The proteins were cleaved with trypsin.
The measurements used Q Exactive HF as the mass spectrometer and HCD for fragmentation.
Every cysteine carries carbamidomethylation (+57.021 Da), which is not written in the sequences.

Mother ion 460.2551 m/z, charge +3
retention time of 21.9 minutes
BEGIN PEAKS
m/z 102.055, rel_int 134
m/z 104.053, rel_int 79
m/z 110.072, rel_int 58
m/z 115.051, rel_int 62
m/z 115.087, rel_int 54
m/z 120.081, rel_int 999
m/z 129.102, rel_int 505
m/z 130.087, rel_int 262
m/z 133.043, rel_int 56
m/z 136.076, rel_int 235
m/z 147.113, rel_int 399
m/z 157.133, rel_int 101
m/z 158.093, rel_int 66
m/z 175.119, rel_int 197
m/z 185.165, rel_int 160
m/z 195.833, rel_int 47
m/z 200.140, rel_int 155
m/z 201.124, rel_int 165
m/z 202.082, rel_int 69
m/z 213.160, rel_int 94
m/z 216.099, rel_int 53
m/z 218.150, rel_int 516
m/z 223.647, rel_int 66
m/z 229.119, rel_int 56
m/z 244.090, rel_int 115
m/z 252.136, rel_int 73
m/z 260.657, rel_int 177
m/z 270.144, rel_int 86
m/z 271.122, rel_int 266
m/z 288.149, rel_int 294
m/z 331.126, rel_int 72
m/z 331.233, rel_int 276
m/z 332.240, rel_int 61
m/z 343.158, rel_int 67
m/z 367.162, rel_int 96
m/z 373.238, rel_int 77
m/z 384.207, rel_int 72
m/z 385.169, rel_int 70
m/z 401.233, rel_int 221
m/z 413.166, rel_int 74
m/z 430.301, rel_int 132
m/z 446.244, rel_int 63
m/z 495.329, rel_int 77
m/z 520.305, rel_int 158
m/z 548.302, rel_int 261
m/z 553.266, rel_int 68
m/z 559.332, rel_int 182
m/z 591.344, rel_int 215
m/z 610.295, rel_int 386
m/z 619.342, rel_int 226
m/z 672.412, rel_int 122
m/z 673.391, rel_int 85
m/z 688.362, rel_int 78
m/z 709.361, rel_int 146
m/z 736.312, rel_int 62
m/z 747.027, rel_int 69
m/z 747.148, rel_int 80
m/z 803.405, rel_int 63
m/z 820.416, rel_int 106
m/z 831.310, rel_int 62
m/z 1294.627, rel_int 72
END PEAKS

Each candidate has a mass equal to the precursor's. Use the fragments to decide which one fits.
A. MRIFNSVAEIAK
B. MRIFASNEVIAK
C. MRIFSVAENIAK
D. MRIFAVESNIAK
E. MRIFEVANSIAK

B. Matched b and y ions by option: 7 for A, 11 for B, 7 for C, 8 for D and 7 for E.

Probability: 99%
Fragment annotation:
- imm. F, 120.081
- y2, 218.150
- y1-H2O, 129.102
- y1, 147.113
- b2, 288.149
- y3, 331.233
- b2-NH3, 271.122
- y1-NH3, 130.087
- b4, 548.302
- b5, 619.342
- b3, 401.233
- a5, 591.344
- b3++, 201.124
- int(VI-CO), 185.165
- a4, 520.305
- y2-H2O, 200.140
- imm. E, 102.055
- y4, 430.301
- b7, 820.416
- int(VI), 213.160
- y6, 673.391
- imm. M, 104.053
- b6-H2O, 688.362
- a3, 373.238
- b3-NH3, 384.207
- int(SNE), 331.126
- int(SN), 202.082
- int(EV), 229.119